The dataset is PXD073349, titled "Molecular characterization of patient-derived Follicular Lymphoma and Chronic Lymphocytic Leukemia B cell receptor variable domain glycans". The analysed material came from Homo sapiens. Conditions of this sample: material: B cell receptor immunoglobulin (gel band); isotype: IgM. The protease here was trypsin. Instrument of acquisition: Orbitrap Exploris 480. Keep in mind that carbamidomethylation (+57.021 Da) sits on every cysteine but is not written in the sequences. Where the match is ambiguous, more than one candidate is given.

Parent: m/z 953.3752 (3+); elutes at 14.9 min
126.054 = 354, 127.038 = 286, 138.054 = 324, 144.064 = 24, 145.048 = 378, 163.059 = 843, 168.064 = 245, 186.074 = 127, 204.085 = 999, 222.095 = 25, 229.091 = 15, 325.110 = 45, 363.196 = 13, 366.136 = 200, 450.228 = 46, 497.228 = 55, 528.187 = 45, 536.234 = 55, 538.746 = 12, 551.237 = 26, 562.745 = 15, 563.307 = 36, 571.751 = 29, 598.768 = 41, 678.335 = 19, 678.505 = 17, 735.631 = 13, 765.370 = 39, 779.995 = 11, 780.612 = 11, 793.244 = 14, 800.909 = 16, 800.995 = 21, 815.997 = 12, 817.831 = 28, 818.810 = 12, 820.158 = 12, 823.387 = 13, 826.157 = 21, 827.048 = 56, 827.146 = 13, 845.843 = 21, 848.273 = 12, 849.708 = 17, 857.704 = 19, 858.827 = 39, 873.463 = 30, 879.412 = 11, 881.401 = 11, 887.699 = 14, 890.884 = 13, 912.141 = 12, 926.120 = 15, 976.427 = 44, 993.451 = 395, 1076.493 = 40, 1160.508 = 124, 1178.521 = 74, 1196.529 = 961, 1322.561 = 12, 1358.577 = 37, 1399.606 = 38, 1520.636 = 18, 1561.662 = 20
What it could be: {"N[Glycan:HexNAc2Hex9]NSDISSTR": "good"}
PTMs: an N-glycan of composition HexNAc2Hex9 on N1
Calculated mass: 2857.0865 Da
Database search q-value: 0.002
Protein: Immunoglobulin heavy constant mu (IGHM, P01871)
Location: 46-54
Stretches of unproven order: S7-R9
Annotation: 138.054 = ox HexNAc fragment | 144.064 = ox HexNAc fragment | 168.064 = ox HexNAc-2H2O | 186.074 = ox HexNAc-H2O | 204.085 = ox HexNAc | 229.091 = b2 | 363.196 = y3 | 366.136 = ox HexHexNAc | 450.228 = y4 | 497.228 = Y0^2+ | 528.187 = ox Hex2HexNAc | 563.307 = y5 | 598.768 = Y1^2+ | 678.335 = y6 | 765.370 = y7 | 879.412 = y8 | 993.451 = Y0 | 1196.529 = Y1 | 1399.606 = Y2 | 1561.662 = Y3